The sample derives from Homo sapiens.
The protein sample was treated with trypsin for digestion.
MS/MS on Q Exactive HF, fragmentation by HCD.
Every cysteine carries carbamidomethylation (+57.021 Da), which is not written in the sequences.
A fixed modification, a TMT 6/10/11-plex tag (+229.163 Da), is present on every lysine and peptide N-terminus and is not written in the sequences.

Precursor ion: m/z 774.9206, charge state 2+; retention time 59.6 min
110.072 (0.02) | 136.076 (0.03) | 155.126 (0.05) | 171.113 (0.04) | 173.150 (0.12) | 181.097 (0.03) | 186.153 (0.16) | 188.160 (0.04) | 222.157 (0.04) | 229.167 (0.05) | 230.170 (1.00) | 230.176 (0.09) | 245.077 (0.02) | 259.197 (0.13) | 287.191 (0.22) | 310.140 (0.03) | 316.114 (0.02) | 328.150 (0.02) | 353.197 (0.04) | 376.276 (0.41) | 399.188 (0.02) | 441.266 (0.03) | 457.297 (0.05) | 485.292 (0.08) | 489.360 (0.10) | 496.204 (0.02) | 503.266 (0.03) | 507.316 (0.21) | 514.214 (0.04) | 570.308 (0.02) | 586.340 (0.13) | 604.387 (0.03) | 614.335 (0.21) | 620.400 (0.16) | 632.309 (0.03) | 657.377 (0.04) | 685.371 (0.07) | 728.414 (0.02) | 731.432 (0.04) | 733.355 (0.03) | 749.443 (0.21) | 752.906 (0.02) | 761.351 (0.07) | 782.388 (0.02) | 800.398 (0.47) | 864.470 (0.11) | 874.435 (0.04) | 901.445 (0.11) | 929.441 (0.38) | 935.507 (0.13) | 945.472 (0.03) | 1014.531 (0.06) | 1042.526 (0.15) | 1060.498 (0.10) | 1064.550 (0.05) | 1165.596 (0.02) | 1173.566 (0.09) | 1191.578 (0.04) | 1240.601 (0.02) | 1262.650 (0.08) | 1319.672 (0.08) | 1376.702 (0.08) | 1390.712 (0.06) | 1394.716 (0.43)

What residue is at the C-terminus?
Lysine, symbol K.

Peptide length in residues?
Peptide length = 10 residues.

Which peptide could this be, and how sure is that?
1. GPTEADELMK, confident, 99%

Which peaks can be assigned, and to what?
| m/z | ion |
|---|---|
| 230.170 | cleaved tag |
| 800.398 | b6 |
| 376.276 | y1 |
| 929.441 | b7 |
| 287.191 | b1 |
| 614.335 | b4 |
| 749.443 | y4 |
| 507.316 | y2 |
| 620.400 | y3 |
| 1042.526 | b8 |
| 586.340 | a4 |
| 259.197 | a1 |
| 935.507 | y6 |
| 864.470 | y5 |
| 901.445 | a7 |
| 1173.566 | b9 |
| 485.292 | b3 |
| 1262.650 | y9 |
| 685.371 | b5 |
| 1014.531 | a8 |
| 457.297 | a3 |
| 1064.550 | y7 |
| 514.214 | internal PTEAD |
| 731.432 | y4-18 |
| 657.377 | a5 |
| 310.140 | internal PTE-18 |
| 399.188 | internal PTEA |
| 782.388 | b6-18 |
| 245.077 | internal DE |
| 1165.596 | y8 |
| 328.150 | internal PTE |
| 316.114 | internal EAD |
Probable co-eluting peptide: GSEEELADIK (2+), giving y2 489.360, b3 503.266, y3 604.387, b4 632.309, b5 761.351, b6 874.435, b7 945.472, b8 1060.498